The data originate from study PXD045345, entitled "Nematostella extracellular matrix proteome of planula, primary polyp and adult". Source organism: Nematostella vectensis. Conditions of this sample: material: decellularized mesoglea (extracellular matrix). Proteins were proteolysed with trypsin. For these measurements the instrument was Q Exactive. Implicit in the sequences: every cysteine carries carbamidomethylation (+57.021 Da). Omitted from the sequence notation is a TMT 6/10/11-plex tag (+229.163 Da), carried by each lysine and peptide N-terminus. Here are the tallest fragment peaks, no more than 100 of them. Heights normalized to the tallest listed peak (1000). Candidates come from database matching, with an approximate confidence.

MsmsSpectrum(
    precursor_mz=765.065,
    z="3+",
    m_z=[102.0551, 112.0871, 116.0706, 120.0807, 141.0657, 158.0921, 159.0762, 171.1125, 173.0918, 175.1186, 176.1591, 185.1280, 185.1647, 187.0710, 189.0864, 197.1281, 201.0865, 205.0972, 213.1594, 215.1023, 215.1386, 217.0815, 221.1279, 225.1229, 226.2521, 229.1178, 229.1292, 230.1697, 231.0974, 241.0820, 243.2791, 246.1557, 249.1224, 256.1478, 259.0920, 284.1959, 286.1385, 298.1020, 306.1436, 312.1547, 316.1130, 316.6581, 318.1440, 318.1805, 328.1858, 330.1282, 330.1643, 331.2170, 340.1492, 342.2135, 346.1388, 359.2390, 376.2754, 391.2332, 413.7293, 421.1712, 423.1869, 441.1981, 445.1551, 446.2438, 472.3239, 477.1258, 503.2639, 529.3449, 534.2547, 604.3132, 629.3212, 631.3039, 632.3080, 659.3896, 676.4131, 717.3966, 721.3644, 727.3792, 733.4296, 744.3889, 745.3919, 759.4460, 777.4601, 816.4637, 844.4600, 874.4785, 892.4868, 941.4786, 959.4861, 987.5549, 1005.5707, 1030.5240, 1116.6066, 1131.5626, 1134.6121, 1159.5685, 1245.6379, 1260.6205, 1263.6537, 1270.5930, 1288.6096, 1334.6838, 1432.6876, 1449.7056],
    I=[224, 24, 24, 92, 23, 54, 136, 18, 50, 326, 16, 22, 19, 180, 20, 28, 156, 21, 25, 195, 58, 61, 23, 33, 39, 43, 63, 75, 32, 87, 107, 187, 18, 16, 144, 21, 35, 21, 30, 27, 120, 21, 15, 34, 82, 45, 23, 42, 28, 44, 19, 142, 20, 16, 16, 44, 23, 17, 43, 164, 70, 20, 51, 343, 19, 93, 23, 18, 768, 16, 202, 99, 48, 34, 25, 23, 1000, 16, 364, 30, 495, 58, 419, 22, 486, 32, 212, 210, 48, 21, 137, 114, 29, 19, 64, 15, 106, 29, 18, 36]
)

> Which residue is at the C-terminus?
R, that is, arginine.

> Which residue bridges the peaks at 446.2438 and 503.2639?
The gap amounts to 57.0201; the matching residue is glycine (G) at residue mass 57.0215.

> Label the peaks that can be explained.
ion	m/z
y(1) +R	175.1186
y(2) +A	246.1557
y(3) +L	359.2390
y(4) +L	472.3239
y(5) +G	529.3449
y(6) +F	676.4131
y(7) +T	777.4601
y(8) +D	892.4868
y(9) +L	1005.5707
y(10) +E	1134.6121
y(11) +E	1263.6537
y(12) +A	1334.6838
b(1) +T	331.2170
b(2) +D	446.2438
b(3) +G	503.2639
b(4) +E	632.3080
b(5) +L	745.3919
b(6) +V	844.4600
b(7) +D	959.4861
b(8) +A	1030.5240
b(9) +E	1159.5685
b(10) +E	1288.6096
y(1)-NH3	158.0921
y(2)-NH3	229.1292
y(3)-NH3	342.2135
y(6)-NH3	659.3896
y(7)-H2O	759.4460
y(8)-H2O	874.4785
y(9)-H2O	987.5549
y(10)-H2O	1116.6066
y(11)-H2O	1245.6379
y(13)-NH3	1432.6876
b(5)-H2O	727.3792
b(7)-H2O	941.4786
b(10)-H2O	1270.5930
a(4)	604.3132
a(5)	717.3966
a(6)	816.4637
a(10)	1260.6205
int. GE-CO	159.0762
int. GL	171.1125
int. AE-CO	173.0918
int. LA	185.1280
int. LV-CO	185.1647
int. GE	187.0710
int. DT-CO	189.0864
int. AE	201.0865
int. FG	205.0972
int. LV	213.1594
int. VD	215.1023
int. DT	217.0815
int. TF-CO	221.1279
int. LD	229.1178
int. EE-CO	231.0974
int. EE-H2O	241.0820
int. TF	249.1224
int. EE	259.0920
int. GLL	284.1959
int. VDA	286.1385
int. DAE-H2O	298.1020
int. TFG	306.1436
int. LDT-H2O	312.1547
int. DAE	316.1130
int. FGL	318.1805
int. LVD	328.1858
int. AEE	330.1282
int. LDT	330.1643
int. DTFG	421.1712
int. DAEE	445.1551
imm. E	102.0551
imm. R-NH3	112.0871
imm. F	120.0807
cleaved tag	230.1697

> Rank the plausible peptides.
TDGELVDAEELDTFGLLAR [99%]

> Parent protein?
MICOS complex subunit MIC60 (NEMVEDRAFT_v1g50774, A7SYX7), residues 458 to 476.